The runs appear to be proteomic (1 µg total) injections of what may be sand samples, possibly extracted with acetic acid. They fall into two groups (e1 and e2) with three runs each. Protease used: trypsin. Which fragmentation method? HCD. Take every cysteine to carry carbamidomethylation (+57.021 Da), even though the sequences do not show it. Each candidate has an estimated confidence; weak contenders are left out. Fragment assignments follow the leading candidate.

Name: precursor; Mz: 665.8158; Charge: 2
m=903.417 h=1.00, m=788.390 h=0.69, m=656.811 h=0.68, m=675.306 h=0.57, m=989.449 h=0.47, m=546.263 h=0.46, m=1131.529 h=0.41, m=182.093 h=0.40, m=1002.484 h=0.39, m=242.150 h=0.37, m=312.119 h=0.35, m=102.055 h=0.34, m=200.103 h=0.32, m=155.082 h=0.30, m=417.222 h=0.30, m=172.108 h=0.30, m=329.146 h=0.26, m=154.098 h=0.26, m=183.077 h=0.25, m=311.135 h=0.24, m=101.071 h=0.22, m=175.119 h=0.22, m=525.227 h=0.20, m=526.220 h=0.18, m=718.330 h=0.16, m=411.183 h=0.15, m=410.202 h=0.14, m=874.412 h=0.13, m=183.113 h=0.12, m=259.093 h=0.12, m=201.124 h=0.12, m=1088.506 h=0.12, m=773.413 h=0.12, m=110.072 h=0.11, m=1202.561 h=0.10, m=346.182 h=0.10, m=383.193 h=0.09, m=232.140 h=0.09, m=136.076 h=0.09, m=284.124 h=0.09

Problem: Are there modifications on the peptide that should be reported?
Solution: None.

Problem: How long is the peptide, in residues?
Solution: It contains 12 residues.

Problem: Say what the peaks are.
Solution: 903.42 is y8 | 788.39 is y7 | 656.81 is p-H2O++ | 675.31 is y6 | 546.26 is y5 | 1131.53 is y10 | 182.09 is b2-H2O | 1002.48 is y9 | 312.12 is b3-NH3 | 102.06 is imm E | 200.10 is b2 | 417.22 is y4 | 172.11 is a2 | 329.15 is b3 | 183.08 is b2-NH3 | 311.14 is b3-H2O | 101.07 is a1 | 175.12 is y1 | 525.23 is b5-H2O | 526.22 is b5-NH3 | 411.18 is b4-NH3 | 410.20 is b4-H2O | 259.09 is int(EE) | 1202.56 is y11 | 346.18 is y3 | 232.14 is y2

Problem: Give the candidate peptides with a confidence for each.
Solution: QAEVDLEEANGR
Reliability: secure, 99%

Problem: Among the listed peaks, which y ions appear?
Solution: y1, y2, y3, y4, y5, y6, y7, y8, y9, y10 and y11.

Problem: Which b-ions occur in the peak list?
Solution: b2 and b3.

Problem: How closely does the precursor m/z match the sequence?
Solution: Using the theoretical m/z of 665.8153, one obtains an error of +0.7 ppm.

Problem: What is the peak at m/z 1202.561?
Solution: Peak m/z 1202.561 -> y11: the last 11 residues (AEVDLEEANGR), charge 1+.